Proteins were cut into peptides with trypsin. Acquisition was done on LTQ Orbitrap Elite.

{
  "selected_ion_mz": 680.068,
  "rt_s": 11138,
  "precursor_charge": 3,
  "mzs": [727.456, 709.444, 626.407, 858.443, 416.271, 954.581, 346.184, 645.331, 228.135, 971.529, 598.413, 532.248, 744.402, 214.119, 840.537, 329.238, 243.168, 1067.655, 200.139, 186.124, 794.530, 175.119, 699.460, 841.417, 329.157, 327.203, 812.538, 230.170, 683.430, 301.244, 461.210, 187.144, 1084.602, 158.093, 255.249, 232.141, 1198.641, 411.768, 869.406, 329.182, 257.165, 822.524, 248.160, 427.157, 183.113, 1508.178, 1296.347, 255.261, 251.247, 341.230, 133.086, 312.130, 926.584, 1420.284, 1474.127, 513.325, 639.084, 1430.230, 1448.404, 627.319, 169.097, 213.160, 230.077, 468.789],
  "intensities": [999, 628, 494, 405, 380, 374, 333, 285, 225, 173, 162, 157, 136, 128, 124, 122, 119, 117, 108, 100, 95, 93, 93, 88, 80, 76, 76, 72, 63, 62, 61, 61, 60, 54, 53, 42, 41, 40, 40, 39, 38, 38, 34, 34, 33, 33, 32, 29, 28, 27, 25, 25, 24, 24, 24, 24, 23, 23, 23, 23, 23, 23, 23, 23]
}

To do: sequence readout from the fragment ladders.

Taking the precursor at m/z 680.068 with its charge of 3+, we get a neutral mass of 2037.182 Da.

y ladder, read from the C-terminal end, beginning with water plus a proton (19.018):
y1 175.119: +156.101 = R
y2 232.141: +57.022 = G
y3 346.184: +114.043 = N
y4 461.210: +115.026 = D
y5 532.248: +71.038 = A
y6 645.331: +113.083 = L/I
y7 744.402: +99.071 = V
y8 858.443: +114.041 = N
y9 971.529: +113.086 = L/I
y10 1084.602: +113.073 = L/I
Interval from the last y ion to the full peptide (MH+): 953.59 = a gap of unknown composition

b series, N-terminal end first, starting from the mass of a proton (1.007):
b1 329.238: +328.231 = V with the terminal +229.16
b2 416.271: +87.033 = S
b3 513.325: +97.054 = P
b4 626.407: +113.082 = L/I
b5 727.456: +101.049 = T
b6 840.537: +113.081 = L/I
b7 954.581: +114.044 = N

Assigned peptide (+229.16)-VSPLTINLINVLADNGR, theoretical mass 2037.179 Da. The steps do not tell L from I, so the letters chosen there are not shown by the ladders.

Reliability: high, 99%
Annotation: 727.46 = b5, 709.44 = b5-H2O, 626.41 = b4, 858.44 = y8, 416.27 = b2, 954.58 = b7, 346.18 = y3, 645.33 = y6, 228.14 = IN internal, 971.53 = y9, 598.41 = a4, 532.25 = y5, 744.40 = y7, 214.12 = NV internal, 840.54 = b6, 329.24 = b1, 200.14 = IN-CO internal, 186.12 = NV-CO internal, 175.12 = y1, 699.46 = a5, 841.42 = y8-NH3, 329.16 = y3-NH3, 327.20 = INV internal, 230.17 = whole tag, 301.24 = a1, 461.21 = y4, 1084.60 = y10, 158.09 = y1-NH3, 232.14 = y2, 329.18 = TIN internal, 822.52 = b6-H2O, 926.58 = a7, 513.33 = b3, 627.32 = y6-H2O, 213.16 = VL internal, 230.08 = DN internal